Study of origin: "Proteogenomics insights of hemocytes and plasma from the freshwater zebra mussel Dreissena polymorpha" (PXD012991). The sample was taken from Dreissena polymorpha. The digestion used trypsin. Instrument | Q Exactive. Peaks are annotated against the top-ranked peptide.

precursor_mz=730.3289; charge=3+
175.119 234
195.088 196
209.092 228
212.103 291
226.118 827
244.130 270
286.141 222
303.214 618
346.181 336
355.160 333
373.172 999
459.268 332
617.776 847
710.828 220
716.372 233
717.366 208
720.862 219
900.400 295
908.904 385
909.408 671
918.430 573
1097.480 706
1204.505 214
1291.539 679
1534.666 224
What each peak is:
m/z 175.119: y1 +R
m/z 346.181: y3 +NG
m/z 459.268: y4 +L
m/z 716.372: y6 +EQ
m/z 918.430: y8 +SD
m/z 1204.505: y11 +GND
m/z 1291.539: y12 +S
m/z 1534.666: y14 +DK
m/z 908.904: y17++ +PNA
m/z 244.130: b2 +DK
m/z 373.172: b3 +E
m/z 900.400: y8-H2O
m/z 226.118: b2-H2O
m/z 355.160: b3-H2O
m/z 212.103: int(PN)
m/z 909.408: y17++ iso1
Peptide: DKEPNADKSGNDSDEQLNGR
Probability: 99%
Modifications: none
Chemical formula: C85H137N29O39
Monoisotopic mass: 2187.9628 Da
Precursor neutral mass: 2187.965 Da
Order not shown by the fragments: D1-K2, P4-A6, D7-K8, G10-D12, S13-D14, E15-Q16, N18-G19